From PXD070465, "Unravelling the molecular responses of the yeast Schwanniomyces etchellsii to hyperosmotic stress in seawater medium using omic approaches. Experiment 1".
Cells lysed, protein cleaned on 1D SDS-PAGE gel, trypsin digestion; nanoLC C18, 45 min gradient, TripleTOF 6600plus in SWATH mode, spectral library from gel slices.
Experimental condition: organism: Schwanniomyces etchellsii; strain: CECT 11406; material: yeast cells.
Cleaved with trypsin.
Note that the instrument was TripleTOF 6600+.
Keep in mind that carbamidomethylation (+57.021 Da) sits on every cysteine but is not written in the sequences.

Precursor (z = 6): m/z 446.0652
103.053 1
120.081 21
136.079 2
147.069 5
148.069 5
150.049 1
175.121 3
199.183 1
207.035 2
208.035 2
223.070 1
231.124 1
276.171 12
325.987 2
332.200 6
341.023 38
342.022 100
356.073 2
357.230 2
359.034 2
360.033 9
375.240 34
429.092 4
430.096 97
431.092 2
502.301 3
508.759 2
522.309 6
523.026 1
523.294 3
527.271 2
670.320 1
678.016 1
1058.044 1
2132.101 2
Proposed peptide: EKHEGGFDLVHIKDSLENTFVTR
Confidence: low
Other contenders: -
Observed mass: 2670.348 Da
Interpreted peaks:
  175.121 y1
  276.171 y2
  375.240 y3
  522.309 y4
  357.230 y3-H2O
  120.081 imm. F